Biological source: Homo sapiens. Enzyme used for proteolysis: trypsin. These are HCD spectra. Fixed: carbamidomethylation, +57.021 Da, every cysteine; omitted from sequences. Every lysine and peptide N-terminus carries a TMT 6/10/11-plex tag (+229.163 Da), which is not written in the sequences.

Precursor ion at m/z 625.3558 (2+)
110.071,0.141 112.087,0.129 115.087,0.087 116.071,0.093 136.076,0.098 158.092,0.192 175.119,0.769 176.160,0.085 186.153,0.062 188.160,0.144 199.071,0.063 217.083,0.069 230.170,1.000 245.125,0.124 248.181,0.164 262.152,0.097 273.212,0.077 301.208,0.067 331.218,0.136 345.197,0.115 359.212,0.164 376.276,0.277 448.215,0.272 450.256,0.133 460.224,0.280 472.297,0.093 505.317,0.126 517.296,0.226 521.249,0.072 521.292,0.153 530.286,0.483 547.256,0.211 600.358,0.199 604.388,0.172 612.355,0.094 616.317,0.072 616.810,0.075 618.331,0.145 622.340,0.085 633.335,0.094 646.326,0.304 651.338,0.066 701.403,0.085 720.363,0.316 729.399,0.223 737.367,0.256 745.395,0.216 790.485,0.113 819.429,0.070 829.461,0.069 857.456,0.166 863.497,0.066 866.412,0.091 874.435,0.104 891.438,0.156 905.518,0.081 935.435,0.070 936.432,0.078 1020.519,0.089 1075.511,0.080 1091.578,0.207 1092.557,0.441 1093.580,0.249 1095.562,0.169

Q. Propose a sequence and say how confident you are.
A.
1. DDSVVEK, probability 0.99

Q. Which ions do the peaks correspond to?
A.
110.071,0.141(n/a) 112.087,0.129(n/a) 115.087,0.087(n/a) 116.071,0.093(n/a) 136.076,0.098(n/a) 158.092,0.192(n/a) 175.119,0.769(n/a) 176.160,0.085(n/a) 186.153,0.062(n/a) 188.160,0.144(n/a) 199.071,0.063(n/a) 217.083,0.069(n/a) 230.170,1.000(cleaved tag) 245.125,0.124(n/a) 248.181,0.164(n/a) 262.152,0.097(n/a) 273.212,0.077(n/a) 301.208,0.067(n/a) 331.218,0.136(n/a) 345.197,0.115(b1) 359.212,0.164(n/a) 376.276,0.277(y1) 448.215,0.272(n/a) 450.256,0.133(n/a) 460.224,0.280(b2) 472.297,0.093(n/a) 505.317,0.126(y2) 517.296,0.226(n/a) 521.249,0.072(n/a) 521.292,0.153(n/a) 530.286,0.483(n/a) 547.256,0.211(b3) 600.358,0.199(n/a) 604.388,0.172(y3) 612.355,0.094(n/a) 616.317,0.072(n/a) 616.810,0.075(n/a) 618.331,0.145(a4) 622.340,0.085(n/a) 633.335,0.094(n/a) 646.326,0.304(b4) 651.338,0.066(n/a) 701.403,0.085(n/a) 720.363,0.316(n/a) 729.399,0.223(n/a) 737.367,0.256(n/a) 745.395,0.216(b5) 790.485,0.113(y5) 819.429,0.070(n/a) 829.461,0.069(n/a) 857.456,0.166(n/a) 863.497,0.066(n/a) 866.412,0.091(n/a) 874.435,0.104(b6) 891.438,0.156(n/a) 905.518,0.081(y6) 935.435,0.070(n/a) 936.432,0.078(n/a) 1020.519,0.089(n/a) 1075.511,0.080(n/a) 1091.578,0.207(n/a) 1092.557,0.441(n/a) 1093.580,0.249(n/a) 1095.562,0.169(n/a)

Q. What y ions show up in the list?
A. y1, y2, y3, y5 and y6.

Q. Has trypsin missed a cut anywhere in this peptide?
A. No, none.